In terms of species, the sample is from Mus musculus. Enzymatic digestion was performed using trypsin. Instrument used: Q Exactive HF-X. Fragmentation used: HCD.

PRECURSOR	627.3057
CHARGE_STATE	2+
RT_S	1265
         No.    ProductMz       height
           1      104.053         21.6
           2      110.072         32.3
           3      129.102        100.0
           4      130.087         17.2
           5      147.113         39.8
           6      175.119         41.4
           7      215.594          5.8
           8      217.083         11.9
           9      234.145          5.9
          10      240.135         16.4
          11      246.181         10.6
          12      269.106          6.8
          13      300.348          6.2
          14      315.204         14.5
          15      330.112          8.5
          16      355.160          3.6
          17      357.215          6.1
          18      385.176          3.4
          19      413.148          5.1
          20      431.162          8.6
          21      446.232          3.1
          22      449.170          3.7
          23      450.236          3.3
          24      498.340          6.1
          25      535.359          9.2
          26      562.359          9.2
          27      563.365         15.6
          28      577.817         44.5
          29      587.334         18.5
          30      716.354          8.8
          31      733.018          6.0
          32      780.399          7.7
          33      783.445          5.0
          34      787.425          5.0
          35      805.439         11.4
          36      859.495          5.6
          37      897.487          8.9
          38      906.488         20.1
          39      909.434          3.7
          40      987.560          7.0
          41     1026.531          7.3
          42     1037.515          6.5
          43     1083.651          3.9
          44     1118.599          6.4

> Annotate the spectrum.
* 147.113 = y(1)
* 562.359 = y(5)
* 805.439 = y(7)
* 906.488 = y(8)
* 1037.515 = y(9)
* 217.083 = b(2)
* 449.170 = b(4)
* 129.102 = y(1)-H2O
* 130.087 = y(1)-NH3
* 787.425 = y(7)-H2O
* 330.112 = b(3)-H2O
* 431.162 = b(4)-H2O
* 104.053 = imm M

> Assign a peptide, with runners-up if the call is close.
ESMTQDSSLKK (firm, 99%)